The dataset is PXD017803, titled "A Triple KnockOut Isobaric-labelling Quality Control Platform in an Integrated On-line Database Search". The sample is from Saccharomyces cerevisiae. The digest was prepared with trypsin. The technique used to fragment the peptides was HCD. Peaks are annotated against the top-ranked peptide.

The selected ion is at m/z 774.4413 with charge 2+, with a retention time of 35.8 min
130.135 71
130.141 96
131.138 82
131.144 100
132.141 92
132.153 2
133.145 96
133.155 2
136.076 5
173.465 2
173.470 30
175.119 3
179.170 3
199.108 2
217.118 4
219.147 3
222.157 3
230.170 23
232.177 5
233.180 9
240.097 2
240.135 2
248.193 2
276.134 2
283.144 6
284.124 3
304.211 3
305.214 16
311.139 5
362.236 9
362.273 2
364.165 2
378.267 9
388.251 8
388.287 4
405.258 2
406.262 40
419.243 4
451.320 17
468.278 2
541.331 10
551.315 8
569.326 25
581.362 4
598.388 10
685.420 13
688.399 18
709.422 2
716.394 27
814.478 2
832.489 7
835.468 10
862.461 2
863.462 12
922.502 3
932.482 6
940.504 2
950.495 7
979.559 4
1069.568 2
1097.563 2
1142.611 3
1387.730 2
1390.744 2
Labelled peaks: {"imm. Y": 136.076, "intact tag": 305.214, "a1": 378.267, "b1": 406.262, "y1": 451.320, "a2": 541.331, "b2-H2O": 551.315, "b2": 569.326, "y2-NH3": 581.362, "y2": 598.388, "y3": 685.420, "a3": 688.399, "b3": 716.394, "y4-H2O": 814.478, "y4": 832.489, "a4": 835.468, "b4": 863.462, "a5": 922.502, "b5-H2O": 932.482, "b5": 950.495, "y5": 979.559, "a6": 1069.568, "b6": 1097.563}
Putative peptide: (+304.21)-TYFFSFK(+304.21)
Conf.: near certain, 99%
PTMs: an iTRAQ 8-plex tag on the N-terminus and an iTRAQ 8-plex tag on K7; Calculated mass: 1546.8645 Da; Intensity explained: 27%; Bonds covered: 6 of 6; Species: Saccharomyces cerevisiae; Observed mass: 1546.868 Da; Order taken from the database: none